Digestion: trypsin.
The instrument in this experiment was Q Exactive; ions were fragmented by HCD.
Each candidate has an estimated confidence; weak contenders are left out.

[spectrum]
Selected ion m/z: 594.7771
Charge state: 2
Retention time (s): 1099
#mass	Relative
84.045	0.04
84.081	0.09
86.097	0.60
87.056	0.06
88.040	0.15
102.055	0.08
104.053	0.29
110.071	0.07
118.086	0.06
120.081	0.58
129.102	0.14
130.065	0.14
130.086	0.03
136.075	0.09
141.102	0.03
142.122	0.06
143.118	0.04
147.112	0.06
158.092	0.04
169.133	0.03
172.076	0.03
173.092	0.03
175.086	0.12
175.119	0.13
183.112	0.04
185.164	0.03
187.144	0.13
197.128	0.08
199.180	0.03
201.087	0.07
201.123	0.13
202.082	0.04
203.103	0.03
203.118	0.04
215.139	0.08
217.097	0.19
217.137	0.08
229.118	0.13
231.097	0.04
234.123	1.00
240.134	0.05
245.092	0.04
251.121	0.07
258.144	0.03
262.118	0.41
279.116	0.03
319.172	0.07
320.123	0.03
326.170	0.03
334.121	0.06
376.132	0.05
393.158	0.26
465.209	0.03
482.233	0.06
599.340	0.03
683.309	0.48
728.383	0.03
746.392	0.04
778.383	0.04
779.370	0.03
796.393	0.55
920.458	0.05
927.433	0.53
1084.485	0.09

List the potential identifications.
NFMLSNYGSR
Confidence in the match: 99%

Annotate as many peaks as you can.
86.10	L/I immonium
87.06	a1
104.05	M immonium
120.08	F immonium
136.08	Y immonium
158.09	y1-NH3
175.12	y1
183.11	int LS-H2O
201.12	int LS
202.08	int SN
234.12	a2
245.09	b2-NH3
251.12	int FM-CO
262.12	b2
279.12	int FM
319.17	y3
376.13	b3-NH3
393.16	b3
465.21	y4-NH3
482.23	y4
683.31	y6
778.38	y7-H2O
779.37	y7-NH3
796.39	y7
927.43	y8

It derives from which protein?
Putative Zn-dependent protease (tldD, L7VQ05, Thermoclostridium stercorarium), residues 310 to 319.

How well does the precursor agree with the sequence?
Using the theoretical m/z of 594.7769, one obtains an error of +0.3 ppm.